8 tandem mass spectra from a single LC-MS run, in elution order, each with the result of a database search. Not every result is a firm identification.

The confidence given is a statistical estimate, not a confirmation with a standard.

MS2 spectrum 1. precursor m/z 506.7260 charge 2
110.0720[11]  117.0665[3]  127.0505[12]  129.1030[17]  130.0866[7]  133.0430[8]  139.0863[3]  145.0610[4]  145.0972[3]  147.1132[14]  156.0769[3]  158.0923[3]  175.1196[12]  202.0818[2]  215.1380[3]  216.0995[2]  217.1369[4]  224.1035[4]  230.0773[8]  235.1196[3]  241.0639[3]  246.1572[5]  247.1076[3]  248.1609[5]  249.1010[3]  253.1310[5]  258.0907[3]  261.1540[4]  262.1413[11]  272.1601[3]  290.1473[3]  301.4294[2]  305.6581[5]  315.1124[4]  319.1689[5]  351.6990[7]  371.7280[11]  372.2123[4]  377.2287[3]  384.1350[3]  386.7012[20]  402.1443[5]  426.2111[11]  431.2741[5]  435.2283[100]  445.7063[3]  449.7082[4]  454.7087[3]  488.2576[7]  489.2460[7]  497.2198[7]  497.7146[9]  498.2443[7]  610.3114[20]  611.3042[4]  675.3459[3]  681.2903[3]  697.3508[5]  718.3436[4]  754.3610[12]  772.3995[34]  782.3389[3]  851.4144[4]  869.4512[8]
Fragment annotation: {"175.1196": "y1 +R", "319.1689": "y3 +GS", "610.3114": "y6 +PGH", "305.6581": "y6(2+)", "697.3508": "y7 +S", "754.3610": "y8 +G", "851.4144": "y9 +P", "426.2111": "y9(2+)", "258.0907": "b2 +C[Carbamidomethyl]P", "315.1124": "b3 +G", "402.1443": "b4 +S", "158.0923": "y1-NH3", "384.1350": "b4-H2O", "133.0430": "a1", "497.2198": "p-H2O(2+)", "497.7146": "p-NH3(2+)", "110.0720": "H immonium"}
Leading candidate: C[Carbamidomethyl]PGSPGHGSR as its M+1 isotope (high)
Backbone bonds with an ion: 6 of 9; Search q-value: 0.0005; Precursor neutral mass: 1011.437 Da (M+1 peak); Stretches of unproven order: P5-H7, G8-S9

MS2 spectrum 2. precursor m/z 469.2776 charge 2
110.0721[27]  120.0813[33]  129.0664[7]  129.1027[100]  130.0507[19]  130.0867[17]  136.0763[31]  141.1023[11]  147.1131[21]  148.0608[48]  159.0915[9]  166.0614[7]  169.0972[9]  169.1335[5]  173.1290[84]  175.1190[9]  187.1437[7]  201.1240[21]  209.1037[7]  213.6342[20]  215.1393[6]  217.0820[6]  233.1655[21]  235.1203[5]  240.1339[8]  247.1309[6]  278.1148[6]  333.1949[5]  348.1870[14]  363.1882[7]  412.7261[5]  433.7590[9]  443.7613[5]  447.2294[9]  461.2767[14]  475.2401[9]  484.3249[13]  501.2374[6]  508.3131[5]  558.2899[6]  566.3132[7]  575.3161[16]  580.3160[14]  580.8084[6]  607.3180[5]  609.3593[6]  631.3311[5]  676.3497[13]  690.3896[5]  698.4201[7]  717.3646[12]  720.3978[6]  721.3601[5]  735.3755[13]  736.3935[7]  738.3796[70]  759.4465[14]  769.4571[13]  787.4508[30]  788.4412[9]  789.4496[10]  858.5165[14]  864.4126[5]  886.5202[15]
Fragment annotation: {"175.1190": "y1 +R", "484.3249": "y4 +PLV", "698.4201": "y6 +DV", "769.4571": "y7 +A", "433.7590": "y8(2+) +P", "169.0972": "b2 +AP", "240.1339": "b3 +A", "141.1023": "a2"}
Leading candidate: APADVPLVR (medium)
Precursor neutral mass: 936.541 Da

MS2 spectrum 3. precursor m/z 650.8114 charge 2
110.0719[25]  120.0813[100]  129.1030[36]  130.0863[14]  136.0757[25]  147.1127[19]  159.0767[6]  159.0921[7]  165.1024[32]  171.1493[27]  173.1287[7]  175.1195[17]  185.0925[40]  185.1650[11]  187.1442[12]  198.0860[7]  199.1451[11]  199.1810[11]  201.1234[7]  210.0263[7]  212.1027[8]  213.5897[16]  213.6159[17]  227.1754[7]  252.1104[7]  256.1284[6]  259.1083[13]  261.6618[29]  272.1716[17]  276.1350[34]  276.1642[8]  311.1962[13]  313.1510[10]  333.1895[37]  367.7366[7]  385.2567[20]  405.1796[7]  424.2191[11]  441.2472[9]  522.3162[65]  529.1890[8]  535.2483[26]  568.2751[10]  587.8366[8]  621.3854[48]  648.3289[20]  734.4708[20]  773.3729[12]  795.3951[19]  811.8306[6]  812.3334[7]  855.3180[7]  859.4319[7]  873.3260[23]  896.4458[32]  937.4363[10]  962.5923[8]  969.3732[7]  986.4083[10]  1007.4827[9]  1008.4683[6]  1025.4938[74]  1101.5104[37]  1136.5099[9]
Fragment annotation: {"175.1195": "y1 +R", "276.1642": "y2 +T", "535.2483": "y4 +SD[Carbamidomethyl]", "648.3289": "y5 +L", "795.3951": "y6 +F", "896.4458": "y7 +T", "1025.4938": "y8 +E", "276.1350": "b2 +FQ", "405.1796": "b3 +E", "1007.4827": "y8-H2O", "1008.4683": "y8-NH3", "1136.5099": "y9-NH3", "568.2751": "y9-H2O(2+)", "259.1083": "b2-NH3", "120.0813": "F immonium"}
Leading candidate: FQETFLSD[Carbamidomethyl]TR (low)
Precursor neutral mass: 1299.608 Da

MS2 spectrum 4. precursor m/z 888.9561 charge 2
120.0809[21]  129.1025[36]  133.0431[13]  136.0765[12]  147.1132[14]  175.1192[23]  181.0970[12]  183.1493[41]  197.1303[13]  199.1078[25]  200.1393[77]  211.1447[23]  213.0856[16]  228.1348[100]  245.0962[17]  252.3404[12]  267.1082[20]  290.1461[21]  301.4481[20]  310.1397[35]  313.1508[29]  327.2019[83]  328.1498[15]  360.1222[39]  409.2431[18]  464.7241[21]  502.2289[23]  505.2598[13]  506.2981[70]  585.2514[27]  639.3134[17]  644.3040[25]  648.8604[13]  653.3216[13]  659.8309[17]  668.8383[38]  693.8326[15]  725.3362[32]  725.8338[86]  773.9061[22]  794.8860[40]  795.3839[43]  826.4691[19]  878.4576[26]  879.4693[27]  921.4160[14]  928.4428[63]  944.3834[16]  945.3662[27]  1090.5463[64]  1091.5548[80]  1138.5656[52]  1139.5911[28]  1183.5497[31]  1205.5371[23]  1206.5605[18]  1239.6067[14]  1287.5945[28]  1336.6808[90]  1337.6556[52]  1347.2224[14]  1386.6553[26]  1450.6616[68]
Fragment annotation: {"175.1192": "y1 +R", "290.1461": "y2 +D", "502.2289": "y4 +PD", "928.4428": "y8", "464.7241": "y8(2+)", "1138.5656": "y10 +PL", "1239.6067": "y11 +T", "1336.6808": "y12 +P", "668.8383": "y12(2+)", "773.9061": "y14(2+) +PL", "328.1498": "b3 +ETP", "659.8309": "y12-H2O(2+)", "213.0856": "b2-H2O", "310.1397": "b3-H2O", "409.2431": "internal-TPLP", "506.2981": "internal-PLPTP"}
Leading candidate: ETPLPTPLPTEVPDDR (high)
Backbone bonds with an ion: 9 of 15; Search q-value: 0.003; Species: Danio rerio; Precursor neutral mass: 1775.898 Da; Stretches of unproven order: E1-T2, P7-L8, P9-V12, P13-D14

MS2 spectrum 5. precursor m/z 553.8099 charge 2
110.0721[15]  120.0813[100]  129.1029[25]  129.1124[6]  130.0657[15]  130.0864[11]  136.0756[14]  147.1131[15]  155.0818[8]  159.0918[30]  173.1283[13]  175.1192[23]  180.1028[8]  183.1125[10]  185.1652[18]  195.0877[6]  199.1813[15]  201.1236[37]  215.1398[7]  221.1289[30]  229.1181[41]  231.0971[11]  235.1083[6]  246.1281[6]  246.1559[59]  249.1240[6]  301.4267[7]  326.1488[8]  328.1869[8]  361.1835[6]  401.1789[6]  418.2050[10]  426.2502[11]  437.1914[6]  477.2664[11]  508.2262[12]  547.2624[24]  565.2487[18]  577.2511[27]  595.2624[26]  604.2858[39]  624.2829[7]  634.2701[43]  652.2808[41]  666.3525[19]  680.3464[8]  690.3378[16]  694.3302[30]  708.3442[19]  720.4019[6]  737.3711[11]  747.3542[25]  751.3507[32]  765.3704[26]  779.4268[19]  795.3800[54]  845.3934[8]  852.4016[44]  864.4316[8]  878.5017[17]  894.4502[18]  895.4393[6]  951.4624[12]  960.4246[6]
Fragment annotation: {"147.1131": "y1 +K", "666.3525": "y6", "779.4268": "y7 +L", "878.5017": "y8 +V", "229.1181": "b2 +VE", "328.1869": "b3 +V", "129.1029": "y1-H2O", "130.0864": "y1-NH3", "201.1236": "a2", "120.0813": "F immonium"}
Leading candidate: VEVLGSDFLK (medium)
Precursor neutral mass: 1105.605 Da

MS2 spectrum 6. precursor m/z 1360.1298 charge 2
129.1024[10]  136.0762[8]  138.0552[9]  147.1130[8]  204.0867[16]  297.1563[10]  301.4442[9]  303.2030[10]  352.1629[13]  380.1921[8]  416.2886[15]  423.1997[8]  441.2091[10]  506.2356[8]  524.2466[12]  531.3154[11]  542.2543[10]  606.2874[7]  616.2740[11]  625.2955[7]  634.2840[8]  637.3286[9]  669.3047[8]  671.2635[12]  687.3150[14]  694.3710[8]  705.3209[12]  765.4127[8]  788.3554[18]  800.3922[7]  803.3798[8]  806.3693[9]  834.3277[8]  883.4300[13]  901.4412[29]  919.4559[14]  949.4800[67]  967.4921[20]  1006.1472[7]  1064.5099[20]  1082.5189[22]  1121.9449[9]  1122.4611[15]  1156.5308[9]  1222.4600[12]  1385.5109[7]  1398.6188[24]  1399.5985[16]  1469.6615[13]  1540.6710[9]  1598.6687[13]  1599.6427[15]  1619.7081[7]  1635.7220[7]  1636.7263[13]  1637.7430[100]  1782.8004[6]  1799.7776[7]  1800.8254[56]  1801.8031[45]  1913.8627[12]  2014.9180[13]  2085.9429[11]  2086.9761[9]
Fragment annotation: {"147.1130": "y1 +K", "303.2030": "y3 +GV", "416.2886": "y4 +L", "531.3154": "y5 +D", "694.3710": "y6 +Y", "765.4127": "y7 +A", "967.4921": "y8 +W[Oxidation]", "1398.6188": "y13", "1469.6615": "y14 +A", "1540.6710": "y15 +A", "1800.8254": "y17 +YP", "1913.8627": "y18 +I", "2014.9180": "y19 +T", "2085.9429": "y20 +A", "634.2840": "b7", "705.3209": "b8 +A", "806.3693": "b9 +T", "919.4559": "b10 +I", "1082.5189": "b11 +Y", "1637.7430": "b18", "129.1024": "y1-H2O", "949.4800": "y8-H2O", "1782.8004": "y17-H2O", "616.2740": "b7-H2O", "687.3150": "b8-H2O", "788.3554": "b9-H2O", "901.4412": "b10-H2O", "1064.5099": "b11-H2O", "1619.7081": "b18-H2O", "606.2874": "a7", "297.1563": "internal-PGAA", "441.2091": "internal-PAAGGS", "136.0762": "Y immonium"}
Leading candidate: YTSGPGAATIYPAAGGSDDW[Oxidation]AYDLGVK (fairly high)
Backbone bonds with an ion: 16 of 26; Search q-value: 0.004; Species: Danio rerio; Precursor neutral mass: 2718.245 Da; Stretches of unproven order: Y1-A7, G15-D18, G25-V26

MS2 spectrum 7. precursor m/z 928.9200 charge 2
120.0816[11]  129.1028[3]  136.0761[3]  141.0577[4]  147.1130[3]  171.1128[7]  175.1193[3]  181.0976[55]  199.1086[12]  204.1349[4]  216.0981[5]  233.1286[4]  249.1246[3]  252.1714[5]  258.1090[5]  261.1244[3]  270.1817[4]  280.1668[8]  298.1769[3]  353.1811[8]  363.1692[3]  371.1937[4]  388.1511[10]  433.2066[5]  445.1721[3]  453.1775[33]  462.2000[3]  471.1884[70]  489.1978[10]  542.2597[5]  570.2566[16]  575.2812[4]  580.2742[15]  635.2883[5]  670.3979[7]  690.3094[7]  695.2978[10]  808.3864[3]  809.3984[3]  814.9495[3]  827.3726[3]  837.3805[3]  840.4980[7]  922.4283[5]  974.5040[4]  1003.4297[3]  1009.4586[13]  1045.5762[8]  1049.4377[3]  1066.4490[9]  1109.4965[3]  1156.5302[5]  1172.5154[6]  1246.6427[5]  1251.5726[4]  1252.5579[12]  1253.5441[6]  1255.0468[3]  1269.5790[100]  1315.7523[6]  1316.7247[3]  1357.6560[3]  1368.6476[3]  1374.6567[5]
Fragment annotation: {"147.1130": "y1 +K", "204.1349": "y2 +G", "433.2066": "y4 +ND", "580.2742": "y5 +F", "695.2978": "y6 +D", "808.3864": "y7 +L", "922.4283": "y8 +N", "1009.4586": "y9 +S", "1172.5154": "y10 +Y", "1269.5790": "y11 +P", "635.2883": "y11(2+)", "1368.6476": "y12 +V", "388.1511": "b3 +[Formyl]-DFP", "489.1978": "b4 +T", "129.1028": "y1-H2O", "1251.5726": "y11-H2O", "1252.5579": "y11-NH3", "471.1884": "b4-H2O", "570.2566": "b5-H2O", "171.1128": "internal-PT-CO", "181.0976": "internal-PT-H2O", "199.1086": "internal-PT", "233.1286": "internal-PY-CO", "261.1244": "internal-PY", "280.1668": "internal-PTV-H2O", "298.1769": "internal-PTV", "462.2000": "internal-PYSN", "575.2812": "internal-PYSNL", "690.3094": "internal-PYSNLD", "120.0816": "F immonium", "136.0761": "Y immonium"}
Leading candidate: [Formyl]-DFPTVPYSNLDFNDGK (fairly high)
Backbone bonds with an ion: 12 of 15; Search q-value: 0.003; Species: Danio rerio; Precursor neutral mass: 1855.825 Da; Stretches of unproven order: D1-P3, N13-D14

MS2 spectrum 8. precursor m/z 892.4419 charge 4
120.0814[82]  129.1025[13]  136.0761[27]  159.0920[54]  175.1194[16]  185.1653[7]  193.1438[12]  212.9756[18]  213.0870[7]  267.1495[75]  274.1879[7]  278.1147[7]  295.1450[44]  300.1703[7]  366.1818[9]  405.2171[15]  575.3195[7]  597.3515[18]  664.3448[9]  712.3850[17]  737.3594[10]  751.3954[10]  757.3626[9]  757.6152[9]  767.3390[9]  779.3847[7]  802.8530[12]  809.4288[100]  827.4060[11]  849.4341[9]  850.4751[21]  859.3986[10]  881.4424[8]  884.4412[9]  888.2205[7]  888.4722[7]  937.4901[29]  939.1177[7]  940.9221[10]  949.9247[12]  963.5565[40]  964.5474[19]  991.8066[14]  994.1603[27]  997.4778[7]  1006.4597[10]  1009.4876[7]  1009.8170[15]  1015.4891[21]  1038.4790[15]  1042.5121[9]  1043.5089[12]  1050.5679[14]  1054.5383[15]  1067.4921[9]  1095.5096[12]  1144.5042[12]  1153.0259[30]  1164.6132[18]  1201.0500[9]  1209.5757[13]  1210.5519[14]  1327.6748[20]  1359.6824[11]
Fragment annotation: {"175.1194": "y1 +R", "274.1879": "y2 +V", "712.3850": "y6", "1042.5121": "y9 +SEN", "1359.6824": "y12 +GFL", "881.4424": "y16(2+)", "1038.4790": "y19(2+) +PGC[Carbamidomethyl]", "1095.5096": "y21(2+) +GG", "1153.0259": "y22(2+) +N[Deamidated]", "1209.5757": "y23(2+) +L", "213.0870": "b2 +DP", "751.3954": "b7", "850.4751": "b8 +V", "963.5565": "b9 +L", "575.3195": "b10(2+) +W", "1144.5042": "y22-NH3(2+)", "1201.0500": "y23-NH3(2+)", "405.2171": "internal-GFLS", "120.0814": "F immonium", "159.0920": "W immonium"}
Leading candidate: DPVKDPVVLWLN[Deamidated]GGPGC[Carbamidomethyl]SSLDGFLSENGPFHVR (fairly high)
Backbone bonds with an ion: 14 of 32; Species: Danio rerio; Precursor neutral mass: 3565.738 Da; Stretches of unproven order: D1-P2, V3-V7, P15-C17, S18-D21, G22-L24, S25-N27, G28-H31

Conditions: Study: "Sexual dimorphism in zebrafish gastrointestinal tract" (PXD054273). The sample is from Danio rerio. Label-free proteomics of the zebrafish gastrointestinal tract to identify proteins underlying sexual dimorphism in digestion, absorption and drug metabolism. Sample details: material: gastrointestinal tract. For digestion, trypsin was used. Instrument: Q Exactive HF, HCD.